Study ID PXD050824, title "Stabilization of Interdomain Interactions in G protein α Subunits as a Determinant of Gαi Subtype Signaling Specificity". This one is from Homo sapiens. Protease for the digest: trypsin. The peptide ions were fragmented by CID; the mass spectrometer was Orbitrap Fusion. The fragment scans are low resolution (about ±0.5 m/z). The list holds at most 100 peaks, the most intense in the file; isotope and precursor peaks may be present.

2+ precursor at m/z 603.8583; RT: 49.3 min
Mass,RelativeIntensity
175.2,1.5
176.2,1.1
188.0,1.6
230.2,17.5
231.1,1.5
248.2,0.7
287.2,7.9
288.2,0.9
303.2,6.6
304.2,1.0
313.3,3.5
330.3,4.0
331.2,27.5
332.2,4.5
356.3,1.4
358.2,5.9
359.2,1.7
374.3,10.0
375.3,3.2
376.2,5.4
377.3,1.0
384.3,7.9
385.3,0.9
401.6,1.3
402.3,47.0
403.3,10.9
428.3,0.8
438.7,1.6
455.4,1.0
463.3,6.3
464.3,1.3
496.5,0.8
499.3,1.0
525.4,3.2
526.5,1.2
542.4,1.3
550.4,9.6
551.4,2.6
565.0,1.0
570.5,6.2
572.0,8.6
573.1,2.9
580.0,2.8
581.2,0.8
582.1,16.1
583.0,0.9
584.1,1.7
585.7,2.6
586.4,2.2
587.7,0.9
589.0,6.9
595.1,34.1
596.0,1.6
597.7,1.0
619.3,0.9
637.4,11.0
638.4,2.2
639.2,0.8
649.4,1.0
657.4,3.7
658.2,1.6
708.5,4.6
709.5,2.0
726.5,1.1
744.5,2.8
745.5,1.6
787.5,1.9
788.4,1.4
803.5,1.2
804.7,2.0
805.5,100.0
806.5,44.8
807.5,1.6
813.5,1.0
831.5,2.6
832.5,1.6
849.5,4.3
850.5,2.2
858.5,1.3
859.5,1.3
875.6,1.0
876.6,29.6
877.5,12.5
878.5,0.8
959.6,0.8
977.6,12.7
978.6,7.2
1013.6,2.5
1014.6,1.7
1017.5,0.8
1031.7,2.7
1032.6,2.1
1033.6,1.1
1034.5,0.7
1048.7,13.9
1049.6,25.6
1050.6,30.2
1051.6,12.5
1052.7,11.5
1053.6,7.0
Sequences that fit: {"(+229.16)-TAPASSSK(+229.16)": "high, 99%"}
Modifications: a TMT 6/10/11-plex tag on the N-terminus and a TMT 6/10/11-plex tag on K8
Chemical formula: C46[13C]8H93N11[15N]2O17
Mass error: -0.1 ppm
Share of listed intensity explained: 58%
Cleavages seen: 7 of 7
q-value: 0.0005
Taxon: Homo sapiens
Marked peaks: 303.2 -> a1; 331.2 -> b1; 358.2 -> y1-H2O; 374.3 -> a2; 376.2 -> y1; 377.3 -> y1 iso1; 384.3 -> b2-H2O; 385.3 -> b2-H2O iso1; 402.3 -> b2; 463.3 -> y2; 464.3 -> y2 iso1; 550.4 -> y3; 551.4 -> y3 iso1; 570.5 -> b4; 595.1 -> precursor-H2O 2+; 637.4 -> y4; 638.4 -> y4 iso1; 657.4 -> b5; 658.2 -> b5 iso1; 708.5 -> y5; 709.5 -> y5 iso1; 744.5 -> b6; 745.5 -> b6 iso1; 805.5 -> y6; 806.5 -> y6 iso1; 831.5 -> b7; 832.5 -> b7 iso1; 876.6 -> y7; 877.5 -> y7 iso1